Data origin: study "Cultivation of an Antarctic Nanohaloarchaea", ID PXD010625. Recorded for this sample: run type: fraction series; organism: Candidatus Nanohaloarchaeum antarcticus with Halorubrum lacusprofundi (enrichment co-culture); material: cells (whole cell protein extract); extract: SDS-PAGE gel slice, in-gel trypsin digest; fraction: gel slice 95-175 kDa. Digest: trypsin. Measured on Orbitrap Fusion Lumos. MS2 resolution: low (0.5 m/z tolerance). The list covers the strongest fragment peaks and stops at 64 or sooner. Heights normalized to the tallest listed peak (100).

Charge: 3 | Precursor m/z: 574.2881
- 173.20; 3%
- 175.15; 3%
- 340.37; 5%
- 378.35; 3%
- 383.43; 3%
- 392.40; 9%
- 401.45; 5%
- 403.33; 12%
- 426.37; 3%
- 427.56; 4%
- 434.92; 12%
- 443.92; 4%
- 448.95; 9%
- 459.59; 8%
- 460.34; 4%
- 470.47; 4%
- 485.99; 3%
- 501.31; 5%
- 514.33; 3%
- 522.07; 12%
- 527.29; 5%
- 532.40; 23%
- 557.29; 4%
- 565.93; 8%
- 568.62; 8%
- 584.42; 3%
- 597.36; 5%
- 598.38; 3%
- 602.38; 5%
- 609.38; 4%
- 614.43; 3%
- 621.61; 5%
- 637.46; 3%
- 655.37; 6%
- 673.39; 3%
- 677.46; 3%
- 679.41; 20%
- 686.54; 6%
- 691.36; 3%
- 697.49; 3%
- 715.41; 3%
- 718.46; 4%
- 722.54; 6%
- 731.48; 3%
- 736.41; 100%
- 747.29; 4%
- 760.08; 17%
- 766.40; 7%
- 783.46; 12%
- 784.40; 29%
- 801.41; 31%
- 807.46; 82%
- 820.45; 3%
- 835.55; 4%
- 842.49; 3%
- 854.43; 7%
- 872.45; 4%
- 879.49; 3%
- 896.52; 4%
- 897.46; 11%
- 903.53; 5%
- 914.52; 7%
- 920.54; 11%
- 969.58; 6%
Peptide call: QATKDAGEIAGFEVER - 90%
Modified residues: none
Calculated monoisotopic mass: 1719.8428 Da
Precursor error: -0.2 ppm
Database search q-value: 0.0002
Observed mass: 1719.842 Da
Stretches of unproven order: Q1-E8, V14-E15
Peaks accounted for:
- 173.20; 3% = ?
- 175.15; 3% = y1
- 340.37; 5% = ?
- 378.35; 3% = ?
- 383.43; 3% = ?
- 392.40; 9% = b8-H2O 2+
- 401.45; 5% = ?
- 403.33; 12% = y3
- 426.37; 3% = ?
- 427.56; 4% = ?
- 434.92; 12% = ?
- 443.92; 4% = ?
- 448.95; 9% = b9-H2O 2+
- 459.59; 8% = ?
- 460.34; 4% = ?
- 470.47; 4% = ?
- 485.99; 3% = ?
- 501.31; 5% = ?
- 514.33; 3% = y4-H2O
- 522.07; 12% = b11 2+
- 527.29; 5% = b5-NH3
- 532.40; 23% = y4
- 557.29; 4% = ?
- 565.93; 8% = ?
- 568.62; 8% = prec-H2O 3+
- 584.42; 3% = ?
- 597.36; 5% = b6-H2O
- 598.38; 3% = ?
- 602.38; 5% = ?
- 609.38; 4% = ?
- 614.43; 3% = ?
- 621.61; 5% = ?
- 637.46; 3% = ?
- 655.37; 6% = b7-NH3
- 673.39; 3% = ?
- 677.46; 3% = ?
- 679.41; 20% = y5
- 686.54; 6% = ?
- 691.36; 3% = ?
- 697.49; 3% = ?
- 715.41; 3% = ?
- 718.46; 4% = y6-H2O
- 722.54; 6% = ?
- 731.48; 3% = ?
- 736.41; 100% = y6
- 747.29; 4% = ?
- 760.08; 17% = ?
- 766.40; 7% = ?
- 783.46; 12% = b8-H2O
- 784.40; 29% = b8-NH3
- 801.41; 31% = b8
- 807.46; 82% = y7
- 820.45; 3% = ?
- 835.55; 4% = ?
- 842.49; 3% = ?
- 854.43; 7% = ?
- 872.45; 4% = ?
- 879.49; 3% = ?
- 896.52; 4% = b9-H2O
- 897.46; 11% = b9-NH3
- 903.53; 5% = ?
- 914.52; 7% = b9
- 920.54; 11% = y8
- 969.58; 6% = ?